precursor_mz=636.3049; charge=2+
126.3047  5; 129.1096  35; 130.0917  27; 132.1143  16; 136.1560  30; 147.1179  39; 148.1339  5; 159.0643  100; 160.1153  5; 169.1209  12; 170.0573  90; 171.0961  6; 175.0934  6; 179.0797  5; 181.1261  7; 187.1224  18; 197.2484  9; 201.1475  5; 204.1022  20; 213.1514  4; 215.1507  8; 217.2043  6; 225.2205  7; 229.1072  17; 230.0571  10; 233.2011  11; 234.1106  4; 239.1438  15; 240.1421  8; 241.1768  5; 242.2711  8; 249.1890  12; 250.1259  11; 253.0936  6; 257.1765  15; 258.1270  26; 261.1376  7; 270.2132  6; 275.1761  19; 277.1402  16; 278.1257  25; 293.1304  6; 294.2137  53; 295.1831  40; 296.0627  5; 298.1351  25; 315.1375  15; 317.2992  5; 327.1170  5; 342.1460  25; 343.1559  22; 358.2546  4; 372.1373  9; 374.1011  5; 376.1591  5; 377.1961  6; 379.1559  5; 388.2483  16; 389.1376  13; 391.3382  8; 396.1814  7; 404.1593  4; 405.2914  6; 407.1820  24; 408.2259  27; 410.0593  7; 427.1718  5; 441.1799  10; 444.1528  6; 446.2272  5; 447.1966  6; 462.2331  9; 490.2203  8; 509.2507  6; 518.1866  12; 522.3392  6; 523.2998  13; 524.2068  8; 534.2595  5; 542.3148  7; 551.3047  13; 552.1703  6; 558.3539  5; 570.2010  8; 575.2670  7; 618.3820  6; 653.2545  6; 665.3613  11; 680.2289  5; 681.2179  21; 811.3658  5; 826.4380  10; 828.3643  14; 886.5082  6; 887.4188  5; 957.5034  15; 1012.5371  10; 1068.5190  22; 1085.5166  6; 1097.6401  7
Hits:
* WQEYNYLQK [high]
Molecular formula: C60H82N14O17; Calculated monoisotopic mass: 1270.5982 Da; Mass error: -2.3 ppm; Share of listed intensity explained: 13%; Bonds covered: 7 of 8; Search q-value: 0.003; Source protein: Conserved oligomeric Golgi complex subunit 7 (COG7, P83436); Position in protein: 529-537; Protein's organism: Homo sapiens; Measured neutral mass: 1270.595 Da; Termini: one end was not made by the enzyme; Order not fixed by the main ion series: E3-Y4
Peak annotations:
147.1179  y1
275.1761  y2
315.1375  b2
388.2483  y3
427.1718  b3-NH3
534.2595  y8-H2O 2+
551.3047  y4
665.3613  y5
957.5034  y7
1068.5190  y8-NH3
1085.5166  y8

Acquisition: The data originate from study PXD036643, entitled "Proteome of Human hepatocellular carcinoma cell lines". The sample derives from Homo sapiens. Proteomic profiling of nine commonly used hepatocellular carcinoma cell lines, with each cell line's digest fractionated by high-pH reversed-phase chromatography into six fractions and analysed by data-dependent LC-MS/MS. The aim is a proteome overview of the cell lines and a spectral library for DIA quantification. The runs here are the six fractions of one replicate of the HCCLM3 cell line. Sample conditions: run type: fraction series; strain: HCCLM3; material: cultured cells; health: hepatocellular carcinoma; medium: DMEM with 10% fetal bovine serum; extract: whole-cell lysate tryptic peptides, high-pH reversed-phase fractionated; fraction: 4. Digestion: trypsin. Acquisition: HCD on Q Exactive HF.